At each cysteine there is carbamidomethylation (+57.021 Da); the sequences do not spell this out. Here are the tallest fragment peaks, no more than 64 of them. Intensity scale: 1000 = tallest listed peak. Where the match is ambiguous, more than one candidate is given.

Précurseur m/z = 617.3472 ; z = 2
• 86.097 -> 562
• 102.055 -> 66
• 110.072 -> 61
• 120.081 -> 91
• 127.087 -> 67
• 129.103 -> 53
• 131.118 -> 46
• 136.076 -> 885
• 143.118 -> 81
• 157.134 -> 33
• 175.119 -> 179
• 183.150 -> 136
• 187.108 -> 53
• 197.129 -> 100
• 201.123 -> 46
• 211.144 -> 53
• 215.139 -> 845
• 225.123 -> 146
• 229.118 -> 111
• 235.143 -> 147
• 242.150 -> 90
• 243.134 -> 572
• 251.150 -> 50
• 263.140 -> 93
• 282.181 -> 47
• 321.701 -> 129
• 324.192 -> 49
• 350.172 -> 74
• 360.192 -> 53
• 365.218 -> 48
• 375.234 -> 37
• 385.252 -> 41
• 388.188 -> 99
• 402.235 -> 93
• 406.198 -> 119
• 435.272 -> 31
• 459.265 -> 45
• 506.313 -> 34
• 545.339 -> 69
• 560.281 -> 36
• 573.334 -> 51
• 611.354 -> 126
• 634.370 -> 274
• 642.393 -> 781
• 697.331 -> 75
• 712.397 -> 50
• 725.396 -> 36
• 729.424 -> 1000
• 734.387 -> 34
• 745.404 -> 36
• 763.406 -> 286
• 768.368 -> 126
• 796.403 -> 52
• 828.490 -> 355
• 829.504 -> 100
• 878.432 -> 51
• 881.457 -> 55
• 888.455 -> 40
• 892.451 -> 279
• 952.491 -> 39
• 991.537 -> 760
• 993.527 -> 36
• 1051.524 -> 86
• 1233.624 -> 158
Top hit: ELYVSPGLSLR (prob. 99%)
PTMs: none
Share of listed intensity explained: 68%
Bond coverage: 7 of 10
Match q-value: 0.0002
Taxon: Pseudomonas aeruginosa
Interpreted peaks: 86.097 is imm(L/I), 102.055 is a1, 136.076 is imm(Y), 175.119 is y1, 187.108 is internal VS, 201.123 is internal LS, 215.139 is a2, 225.123 is b2-H2O, 235.143 is internal YV-CO, 243.134 is b2, 263.140 is internal YV, 321.701 is y6(2+), 350.172 is internal YVS, 365.218 is y7(2+), 375.234 is y3, 388.188 is b3-H2O, 406.198 is b3, 545.339 is y5, 642.393 is y6, 712.397 is y7-NH3, 729.424 is y7, 828.490 is y8, 991.537 is y9

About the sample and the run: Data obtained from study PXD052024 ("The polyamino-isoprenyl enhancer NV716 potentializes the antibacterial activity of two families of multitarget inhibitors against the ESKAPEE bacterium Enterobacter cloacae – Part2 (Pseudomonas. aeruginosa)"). The sample analysed here came from Pseudomonas aeruginosa BWHPSA046. Target proteins of the cyclophostin/cyclipostin analog inhibitor probe CyC32yne were captured from a total lysate of Pseudomonas aeruginosa PAO1 by click-chemistry activity-based protein profiling. Probe-treated lysate was compared with a DMSO control lysate by label-free proteomics. Sample conditions: strain: PAO1; material: total cell lysate; extract: streptavidin enrichment of desthiobiotin-clicked proteins. The digestion used trypsin. The measurements were made on Q Exactive Plus. Peaks come from MaxQuant's processed lists, in which most multiply charged fragments are given as 1+.